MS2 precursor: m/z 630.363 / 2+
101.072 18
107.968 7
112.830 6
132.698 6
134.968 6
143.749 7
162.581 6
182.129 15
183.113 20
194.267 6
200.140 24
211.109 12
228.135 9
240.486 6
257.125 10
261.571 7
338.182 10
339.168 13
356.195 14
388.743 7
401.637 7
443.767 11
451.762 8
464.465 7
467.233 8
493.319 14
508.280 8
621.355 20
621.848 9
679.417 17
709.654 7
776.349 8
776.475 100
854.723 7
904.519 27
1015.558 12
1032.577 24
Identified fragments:
mz,ion
101.072,a(1)
200.140,a(2)
211.109,b(2)-NH3
228.135,b(2)
257.125,int(QQ)
338.182,b(3)-H2O
339.168,b(3)-NH3
356.195,b(3)
388.743,y(7)(2+)
443.767,y(8)-H2O(2+)
467.233,b(4)-NH3
493.319,y(4)
508.280,y(9)-NH3(2+)
621.355,precursor-H2O(2+)
621.848,precursor-NH3(2+)
679.417,y(6)
776.475,y(7)
904.519,y(8)
1015.558,y(9)-NH3
1032.577,y(9)
Possible identities:
1. QVQQPSVAQLR[Label:13C(6)]: 99%
Formula: C47[13C]6H92N18O17
Explained intensity: 73%
Backbone bonds with an ion: 5 of 10
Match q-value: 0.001
Source protein: Pre-mRNA-splicing regulator WTAP (WTAP, Q15007)
Taxon: Homo sapiens
Stretches of unproven order: Q1-V2, S6-V7, A8-R11

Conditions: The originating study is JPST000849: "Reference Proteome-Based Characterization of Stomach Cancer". This sample is of Homo sapiens origin. Conditions of this sample: strain: MKN-74; material: cells; health: stomach cancer; fraction: fraction 7. The peptides result from digestion with trypsin. Recorded with HCD fragmentation (instrument: Q Exactive).